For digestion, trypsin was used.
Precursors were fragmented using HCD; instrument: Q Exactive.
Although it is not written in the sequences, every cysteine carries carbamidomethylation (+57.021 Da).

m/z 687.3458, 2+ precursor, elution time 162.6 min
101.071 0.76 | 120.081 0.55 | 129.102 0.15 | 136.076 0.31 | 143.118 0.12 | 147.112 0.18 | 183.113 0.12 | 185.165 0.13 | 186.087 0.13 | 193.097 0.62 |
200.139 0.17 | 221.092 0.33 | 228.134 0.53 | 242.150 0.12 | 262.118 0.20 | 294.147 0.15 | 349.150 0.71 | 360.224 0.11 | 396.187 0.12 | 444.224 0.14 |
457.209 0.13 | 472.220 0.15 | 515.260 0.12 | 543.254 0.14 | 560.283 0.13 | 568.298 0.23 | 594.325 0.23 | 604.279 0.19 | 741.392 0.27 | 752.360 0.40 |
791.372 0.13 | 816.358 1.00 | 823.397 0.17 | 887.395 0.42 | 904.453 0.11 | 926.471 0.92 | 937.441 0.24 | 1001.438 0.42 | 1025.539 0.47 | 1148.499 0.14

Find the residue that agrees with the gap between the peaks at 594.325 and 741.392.
Gap: 147.067 | Match: phenylalanine (F) | Residue mass: 147.068

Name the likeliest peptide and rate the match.
GYQVGQFSFNVK
Confidence: 99%

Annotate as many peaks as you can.
y8+	926.471
Q immonium	101.071
b3+	349.150
a2+	193.097
F immonium	120.081
y9+	1025.539
b2+	221.092
Y immonium	136.076
y6+	741.392
y5+	594.325
y10-H2O++	568.298
int FN	262.118
y1+	147.112
y1-H2O+	129.102
int GQ	186.087
y3+	360.224
Likely co-fragmented peptide: GGLFNAPDFYM[Oxidation]K/2 at m/z 688.32, with b3+ 228.134, y2+ 294.147, y3+ 457.209, b6+ 560.283, y4+ 604.279, y6+ 816.358, y7+ 887.395, y8+ 1001.438, y9+ 1148.499